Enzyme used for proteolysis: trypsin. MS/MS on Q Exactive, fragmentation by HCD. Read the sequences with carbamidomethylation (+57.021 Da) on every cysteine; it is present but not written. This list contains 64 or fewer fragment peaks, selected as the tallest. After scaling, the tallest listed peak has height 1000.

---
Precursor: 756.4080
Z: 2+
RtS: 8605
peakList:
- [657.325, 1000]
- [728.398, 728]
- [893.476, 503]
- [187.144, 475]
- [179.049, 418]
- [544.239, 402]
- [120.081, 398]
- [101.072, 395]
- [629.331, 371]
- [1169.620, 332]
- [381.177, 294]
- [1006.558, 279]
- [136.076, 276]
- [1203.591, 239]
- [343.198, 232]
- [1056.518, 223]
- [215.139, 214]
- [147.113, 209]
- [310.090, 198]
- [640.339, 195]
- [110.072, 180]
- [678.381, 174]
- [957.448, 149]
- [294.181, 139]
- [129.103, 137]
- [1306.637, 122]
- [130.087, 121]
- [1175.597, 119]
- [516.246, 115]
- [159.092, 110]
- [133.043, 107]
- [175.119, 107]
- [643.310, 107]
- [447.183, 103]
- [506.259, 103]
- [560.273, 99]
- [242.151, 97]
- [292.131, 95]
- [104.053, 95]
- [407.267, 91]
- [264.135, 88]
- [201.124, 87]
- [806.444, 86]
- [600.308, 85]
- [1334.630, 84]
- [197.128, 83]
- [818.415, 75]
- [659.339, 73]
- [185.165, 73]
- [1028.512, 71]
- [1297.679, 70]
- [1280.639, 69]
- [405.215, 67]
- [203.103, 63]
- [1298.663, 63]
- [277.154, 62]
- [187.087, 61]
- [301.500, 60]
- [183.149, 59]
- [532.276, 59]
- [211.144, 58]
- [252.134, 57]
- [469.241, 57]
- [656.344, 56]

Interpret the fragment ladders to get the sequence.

The uncharged mass of the precursor at m/z 756.4080 (2+) is 1510.801 Da.

y series | from C-terminus | start H2O + H+ (19.018):
y1 147.113: +128.095 = K
y2 294.181: +147.068 = F
y3 407.267: +113.086 = L/I
y? 678.381: +271.114 = a mass that would fit D + R
y? 806.444: +128.063 = Q
y? 893.476: +87.032 = S
y? 1006.558: +113.082 = L/I
y? 1169.620: +163.062 = Y
y? 1297.679: +128.059 = Q
What remains between the final y ion and the whole peptide (MH+)? 214.13 = a mass that would fit L/I + T

b ladder (N-terminus first), start = proton (1.007):
b2 215.139: +214.132 = a mass that would fit L/I + T
b3 343.198: +128.059 = Q
b4 506.259: +163.061 = Y

The steps fix <214.132>QYLSQ<271.114>LFK, where a mass stands for residues that they leave open. L stands for leucine or isoleucine, which have the same mass.

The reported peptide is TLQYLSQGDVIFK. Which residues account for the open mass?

TL accounts for the 214.132 gap (calc. 214.132).
GDV accounts for the 271.114 gap (calc. 271.117).
The whole peptide comes to 1510.803 Da, against 1510.801 measured.

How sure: 99%
Peak assignments:
101.07	Q immonium
120.08	F immonium
129.10	y1-H2O
130.09	y1-NH3
136.08	Y immonium
147.11	y1
187.14	a2
197.13	b2-H2O
215.14	b2
277.15	y2-NH3
294.18	y2
343.20	b3
405.22	internal-LQY
407.27	y3
506.26	b4
640.34	y11-H2O^2
678.38	y6
806.44	y7
893.48	y8
1006.56	y9
1169.62	y10
1297.68	y11